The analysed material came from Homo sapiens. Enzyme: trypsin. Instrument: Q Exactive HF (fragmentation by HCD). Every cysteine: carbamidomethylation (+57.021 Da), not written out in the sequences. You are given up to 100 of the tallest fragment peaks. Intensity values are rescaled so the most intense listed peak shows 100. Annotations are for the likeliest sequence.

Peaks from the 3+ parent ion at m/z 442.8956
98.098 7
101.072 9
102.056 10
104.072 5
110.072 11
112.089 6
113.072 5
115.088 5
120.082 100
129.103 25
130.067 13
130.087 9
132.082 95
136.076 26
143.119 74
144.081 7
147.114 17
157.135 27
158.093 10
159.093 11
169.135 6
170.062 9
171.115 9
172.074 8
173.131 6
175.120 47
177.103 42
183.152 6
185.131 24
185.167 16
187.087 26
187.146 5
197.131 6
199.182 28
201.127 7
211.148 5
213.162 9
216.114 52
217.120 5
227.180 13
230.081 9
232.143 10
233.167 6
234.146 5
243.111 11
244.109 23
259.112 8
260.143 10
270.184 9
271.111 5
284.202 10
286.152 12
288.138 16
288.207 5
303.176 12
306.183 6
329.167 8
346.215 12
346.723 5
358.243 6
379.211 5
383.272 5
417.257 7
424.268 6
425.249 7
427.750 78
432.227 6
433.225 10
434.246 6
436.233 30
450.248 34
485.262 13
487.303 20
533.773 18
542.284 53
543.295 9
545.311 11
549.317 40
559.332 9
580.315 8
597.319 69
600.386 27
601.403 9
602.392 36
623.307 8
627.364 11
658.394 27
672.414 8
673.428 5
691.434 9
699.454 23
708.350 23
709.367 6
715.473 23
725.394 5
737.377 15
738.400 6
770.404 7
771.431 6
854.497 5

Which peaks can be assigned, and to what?
120.082 imm. F, 427.750 y7^2, 542.284 y9^2, 216.114 a2, 175.120 y1, 549.317 y5, 436.233 y4, 136.076 imm. Y, 244.109 b2, 533.773 y9-NH3^2, 485.262 y8^2, 346.215 y6^2, 159.093 imm. W, 158.093 y1-NH3, 232.143 y2, 691.434 y6, 112.089 imm. R-NH3, 379.211 y3, 854.497 y7

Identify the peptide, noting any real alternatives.
GWNDYK[Methyl]LGFGR 90%

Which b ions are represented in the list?
b2.

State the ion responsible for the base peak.
mz=120.082; ion=imm. F; description=the immonium ion of phenylalanine

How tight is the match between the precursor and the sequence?
By calculation the m/z is 442.8912, which means an error of +10.0 ppm.